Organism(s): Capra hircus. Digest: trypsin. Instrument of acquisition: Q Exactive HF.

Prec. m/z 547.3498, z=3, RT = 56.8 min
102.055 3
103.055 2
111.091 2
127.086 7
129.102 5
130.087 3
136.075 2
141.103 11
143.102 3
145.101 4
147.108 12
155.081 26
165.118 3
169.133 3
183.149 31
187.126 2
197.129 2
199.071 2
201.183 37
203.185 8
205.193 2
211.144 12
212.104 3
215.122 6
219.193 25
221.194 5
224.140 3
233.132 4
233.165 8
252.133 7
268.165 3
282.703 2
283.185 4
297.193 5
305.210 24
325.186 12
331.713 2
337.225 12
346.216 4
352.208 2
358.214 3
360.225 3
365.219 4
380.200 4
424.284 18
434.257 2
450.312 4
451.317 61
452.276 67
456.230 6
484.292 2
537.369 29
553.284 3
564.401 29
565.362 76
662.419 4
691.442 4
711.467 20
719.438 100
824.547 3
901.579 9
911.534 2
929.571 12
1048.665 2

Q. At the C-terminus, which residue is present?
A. K, that is, lysine.

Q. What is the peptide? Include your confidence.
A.
1. (itraq8)-FLPGPLFLK(itraq8)	99%

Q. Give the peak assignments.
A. 127.086 internal PG-CO | 155.081 internal PG | 183.149 internal LP-CO | 211.144 internal LP | 252.133 internal PGP | 268.165 internal LPG | 282.703 y2++ | 305.210 cleaved tag | 365.219 internal LPGP | 424.284 a1 | 451.317 y1 | 452.276 b1 | 537.369 a2 | 564.401 y2 | 565.362 b2 | 662.419 b3 | 691.442 a4 | 711.467 y3 | 719.438 b4 | 824.547 y4 | 901.579 a6 | 929.571 b6

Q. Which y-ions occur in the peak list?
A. y1, y2, y3 and y4.

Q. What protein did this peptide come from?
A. glutathione transferase (LOC102189813, A0A452FUE4), residues 216 to 224.

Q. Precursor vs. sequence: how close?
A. The calculated value is m/z 547.3514, and the resulting error is -2.9 ppm.